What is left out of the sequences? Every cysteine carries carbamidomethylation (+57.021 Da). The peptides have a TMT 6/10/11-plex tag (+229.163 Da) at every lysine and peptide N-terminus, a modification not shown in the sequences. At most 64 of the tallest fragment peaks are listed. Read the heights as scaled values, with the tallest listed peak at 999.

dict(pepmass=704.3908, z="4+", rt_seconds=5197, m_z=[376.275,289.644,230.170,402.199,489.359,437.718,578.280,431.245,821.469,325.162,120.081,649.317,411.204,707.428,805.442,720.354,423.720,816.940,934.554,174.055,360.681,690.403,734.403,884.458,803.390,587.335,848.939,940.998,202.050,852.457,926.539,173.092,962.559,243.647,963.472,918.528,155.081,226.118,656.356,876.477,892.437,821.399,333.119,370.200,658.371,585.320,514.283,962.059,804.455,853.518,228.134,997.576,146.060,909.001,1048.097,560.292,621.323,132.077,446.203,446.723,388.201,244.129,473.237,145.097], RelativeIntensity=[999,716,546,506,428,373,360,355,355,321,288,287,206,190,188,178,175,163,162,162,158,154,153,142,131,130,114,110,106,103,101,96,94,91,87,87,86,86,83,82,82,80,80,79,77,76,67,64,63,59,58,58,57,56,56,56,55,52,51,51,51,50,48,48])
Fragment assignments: y1 at 376.275 | intact tag at 230.170 | y2 at 489.359 | b3 at 578.280 | b2 at 431.245 | y4 at 821.469 | immonium F at 120.081 | b4 at 649.317 | y3 at 707.428 | b5 at 720.354 | y5 at 934.554 | y3-NH3 at 690.403 | int. FNKD at 734.403 | b13++ at 884.458 | b6-H2O at 803.390 | int. NKD at 587.335 | b12++ at 848.939 | b14++ at 940.998 | y11++ at 926.539 | int. AT at 173.092 | y12++ iso1 at 962.559 | b8 at 963.472 | int. AT-H2O at 155.081 | int. AAT-H2O at 226.118 | b5-CH4SO at 656.356 | b7 at 892.437 | b6 at 821.399 | int. NW(+31.99) at 333.119 | int. NKDA at 658.371 | b4-CH4SO at 585.320 | b3-CH4SO at 514.283 | y12++ at 962.059 | int. LN at 228.134 | y13++ at 997.576 | y14++ at 1048.097 | a4 at 621.323 | int. LNW(+31.99) at 446.203 | int. AAT at 244.129 | int. AT-CO at 145.097
Peptide matches:
- SNM(+15.99)AATAAFNKDALLNW(+31.99)LK, 90%
Elemental formula: C117[13C]12H207N28[15N]3O36S
Calculated mass: 2813.5354 Da
Explained intensity: 62%
Backbone bonds with an ion: 14 of 18
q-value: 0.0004
Observed mass: 2813.534 Da

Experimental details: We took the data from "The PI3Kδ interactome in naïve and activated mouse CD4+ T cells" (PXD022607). The biological source of the sample is Mus musculus. Proteolysis was carried out with trypsin. How were the spectra acquired? On Q Exactive Plus, using HCD.